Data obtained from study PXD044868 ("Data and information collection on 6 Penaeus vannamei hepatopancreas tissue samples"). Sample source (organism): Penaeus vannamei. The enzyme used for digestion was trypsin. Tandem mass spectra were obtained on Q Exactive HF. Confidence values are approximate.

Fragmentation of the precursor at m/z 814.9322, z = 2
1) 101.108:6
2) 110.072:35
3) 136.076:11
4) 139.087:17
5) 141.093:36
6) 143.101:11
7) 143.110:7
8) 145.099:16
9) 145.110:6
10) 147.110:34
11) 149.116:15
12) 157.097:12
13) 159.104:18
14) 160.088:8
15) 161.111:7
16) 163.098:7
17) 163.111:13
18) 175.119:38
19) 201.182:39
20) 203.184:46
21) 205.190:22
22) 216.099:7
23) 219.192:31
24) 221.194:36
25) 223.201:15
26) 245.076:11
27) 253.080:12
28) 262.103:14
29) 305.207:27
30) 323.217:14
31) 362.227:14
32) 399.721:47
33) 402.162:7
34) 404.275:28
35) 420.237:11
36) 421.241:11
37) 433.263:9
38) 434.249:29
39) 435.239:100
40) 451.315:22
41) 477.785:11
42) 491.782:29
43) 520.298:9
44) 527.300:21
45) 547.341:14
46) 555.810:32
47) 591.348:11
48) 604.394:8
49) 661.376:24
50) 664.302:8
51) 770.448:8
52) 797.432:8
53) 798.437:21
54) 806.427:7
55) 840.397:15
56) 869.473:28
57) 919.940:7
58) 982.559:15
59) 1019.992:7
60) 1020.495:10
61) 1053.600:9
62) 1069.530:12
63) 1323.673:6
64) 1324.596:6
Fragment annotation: 110.072 H immonium | 555.810 b8 2+ | 434.249 b1 | 491.782 b6 2+ | 869.473 b5 | 661.376 b3 | 798.437 b4 | 527.300 b7 2+ | 982.559 b6 | 262.103 y2 | 547.341 b2 | 245.076 y2-NH3 | 1053.600 b7 | 806.427 precursor-NH3 2+ | 402.162 y4-H2O
Ranking:
  [+304.2054]-EINHAIAGVGTNE (99%)
Modified residues: an iTRAQ 8-plex tag on the N-terminus
Theoretical neutral mass: 1627.8473 Da
Error: +1.6 ppm
Bond coverage: 9 of 12
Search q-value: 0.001
Taxon: Penaeus vannamei
Observed mass: 1627.850 Da
Specificity: one end was not made by the enzyme
Order not fixed by the main ion series: V9-T11, N12-E13